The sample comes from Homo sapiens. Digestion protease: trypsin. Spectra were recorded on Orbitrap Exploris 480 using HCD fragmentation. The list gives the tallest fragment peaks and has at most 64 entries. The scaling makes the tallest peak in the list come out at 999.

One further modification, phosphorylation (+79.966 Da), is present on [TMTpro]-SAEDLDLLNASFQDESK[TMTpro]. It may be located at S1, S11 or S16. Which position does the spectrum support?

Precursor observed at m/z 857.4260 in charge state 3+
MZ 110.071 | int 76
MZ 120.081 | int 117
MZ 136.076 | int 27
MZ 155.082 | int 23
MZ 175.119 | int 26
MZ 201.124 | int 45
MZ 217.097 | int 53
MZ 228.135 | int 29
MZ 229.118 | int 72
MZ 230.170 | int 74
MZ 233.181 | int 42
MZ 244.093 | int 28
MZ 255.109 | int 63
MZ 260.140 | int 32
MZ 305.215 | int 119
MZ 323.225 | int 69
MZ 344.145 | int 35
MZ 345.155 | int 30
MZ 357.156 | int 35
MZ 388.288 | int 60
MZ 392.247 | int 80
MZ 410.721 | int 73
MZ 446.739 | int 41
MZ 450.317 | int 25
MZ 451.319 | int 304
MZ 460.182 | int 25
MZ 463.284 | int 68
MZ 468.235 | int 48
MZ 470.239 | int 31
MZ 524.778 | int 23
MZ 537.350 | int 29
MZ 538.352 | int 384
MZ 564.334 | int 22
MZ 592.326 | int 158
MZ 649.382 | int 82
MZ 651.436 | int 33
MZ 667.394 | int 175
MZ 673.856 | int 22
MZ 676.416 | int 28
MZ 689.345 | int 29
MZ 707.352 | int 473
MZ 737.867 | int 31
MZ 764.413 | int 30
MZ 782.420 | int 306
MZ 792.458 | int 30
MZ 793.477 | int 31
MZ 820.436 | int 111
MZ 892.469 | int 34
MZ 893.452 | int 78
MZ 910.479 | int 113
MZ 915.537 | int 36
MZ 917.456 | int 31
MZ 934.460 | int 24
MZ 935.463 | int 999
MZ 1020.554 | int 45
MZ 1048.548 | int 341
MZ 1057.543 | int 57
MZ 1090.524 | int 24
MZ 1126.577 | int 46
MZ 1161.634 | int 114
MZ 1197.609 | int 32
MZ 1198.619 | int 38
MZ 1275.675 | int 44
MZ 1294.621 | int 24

Putting the modification on S11 matches y2 at 538.352, y3 at 667.394 and y4 at 782.420; putting it on S16 does not. b4 at 707.352, b6 at 935.463 and b7 at 1048.548 can be explained by S11 but not by S1. The site turns out to be S11: [TMTpro]-SAEDLDLLNAS[Phospho]FQDESK[TMTpro].

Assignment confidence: 99%
Fragment ions: 120.081 is immonium F; 201.124 is int DL-CO; 228.135 is int LN; 229.118 is int DL; 244.093 is int QD; 305.215 is cleaved tag; 344.145 is int DLD; 392.247 is b1; 446.739 is y5-H2O(2+); 451.319 is y1; 463.284 is b2; 538.352 is y2; 564.334 is a3; 592.326 is b3; 649.382 is y3-H2O; 667.394 is y3; 689.345 is b4-H2O; 707.352 is b4; 764.413 is y4-H2O; 782.420 is y4; 820.436 is b5; 892.469 is y5-H2O; 893.452 is y5-NH3; 910.479 is y5; 917.456 is b6-H2O; 935.463 is b6; 1020.554 is a7; 1048.548 is b7; 1057.543 is y6; 1126.577 is y7-H3PO4; 1161.634 is b8; 1197.609 is y8-H3PO4; 1198.619 is y8-H3PO4+i; 1275.675 is b9